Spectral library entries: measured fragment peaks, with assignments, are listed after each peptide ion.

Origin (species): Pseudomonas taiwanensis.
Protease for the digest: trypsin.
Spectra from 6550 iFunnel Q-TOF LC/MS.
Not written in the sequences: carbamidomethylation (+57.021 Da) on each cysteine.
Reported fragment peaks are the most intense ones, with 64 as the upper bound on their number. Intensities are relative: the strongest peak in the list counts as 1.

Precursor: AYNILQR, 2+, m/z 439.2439
70.065(0.11)
72.080(0.05)
74.060(0.05)
86.096(0.61) (Imm-L/I)
87.082(0.21)
88.041(0.07)
89.062(0.04)
110.071(0.11)
120.081(0.23)
129.103(0.06)
130.106(0.06)
131.116(0.05)
136.076(0.41) (Imm-Y)
150.055(0.05)
156.075(0.06)
167.095(0.06)
173.128(0.08)
175.120(0.23) (y1)
199.180(0.07) (int(IL-CO))
200.139(0.11)
207.113(1.00) (a2)
221.129(0.29)
227.176(0.10) (int(IL))
228.145(0.18)
235.106(0.27) (b2)
249.121(0.08)
250.147(0.10)
258.107(0.05)
267.165(0.05)
270.179(0.08)
279.098(0.06)
282.072(0.17)
285.139(0.05)
286.158(0.13)
292.153(0.05)
300.677(0.05)
303.174(0.19) (y2)
341.120(0.04)
343.158(0.05)
349.149(0.18) (b3)
349.811(0.07)
371.183(0.05)
375.236(0.05)
376.699(0.07)
403.727(0.09) (y6^2)
416.260(0.46) (y3)
433.929(0.11)
435.235(0.06)
441.755(0.46)
442.243(0.16)
462.232(0.06) (b4)
477.230(0.08)
488.318(0.13)
489.268(0.06)
492.259(0.09)
529.344(0.17) (y4)
531.283(0.09)
539.324(0.05)
548.802(0.07)
601.399(0.05)
616.339(0.13)
630.359(0.12)
643.387(0.77) (y5)
790.421(0.04)
Match probability: 0.99